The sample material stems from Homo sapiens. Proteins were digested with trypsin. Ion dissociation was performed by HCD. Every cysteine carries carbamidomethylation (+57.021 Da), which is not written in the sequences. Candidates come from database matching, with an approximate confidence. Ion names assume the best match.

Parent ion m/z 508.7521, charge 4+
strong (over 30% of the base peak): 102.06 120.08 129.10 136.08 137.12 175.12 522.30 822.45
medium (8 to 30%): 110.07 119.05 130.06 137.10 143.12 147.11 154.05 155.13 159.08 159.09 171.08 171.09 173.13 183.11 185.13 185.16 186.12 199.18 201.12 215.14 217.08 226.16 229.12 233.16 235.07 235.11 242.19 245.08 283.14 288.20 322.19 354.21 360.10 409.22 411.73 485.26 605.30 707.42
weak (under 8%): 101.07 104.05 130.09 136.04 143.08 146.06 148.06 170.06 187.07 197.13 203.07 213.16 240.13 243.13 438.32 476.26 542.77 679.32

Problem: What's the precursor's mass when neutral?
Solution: 2030.979 Da, found by subtracting 1.00728 from the m/z and multiplying the difference by 4.

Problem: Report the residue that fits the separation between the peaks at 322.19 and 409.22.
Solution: Between the peaks lies a gap of 87.03, matching serine (S), for which the residue mass is 87.03.

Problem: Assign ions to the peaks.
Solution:
y1	175.12
y2	322.19
y3	409.22
y4	522.30
y6	707.42
y6++	354.21
y7	822.45
y7++	411.73
y8++	485.26
y9++	542.77
b2	235.07
b4	476.26
b5	605.30
b2-CH4SO	171.08
internal-DED	360.10
immonium E	102.06
immonium M	104.05
immonium F	120.08

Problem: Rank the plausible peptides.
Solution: SM[Oxidation]IKEVDEDFDGKLSFR - 99%

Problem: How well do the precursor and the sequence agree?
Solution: Computed m/z 508.7478, giving +8.5 ppm error.

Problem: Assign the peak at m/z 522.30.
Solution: m/z 522.30 is due to y4, that is, the last 4 residues (LSFR), charge 1+.

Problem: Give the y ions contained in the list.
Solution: y1, y2, y3, y4, y6, y7, y8 and y9.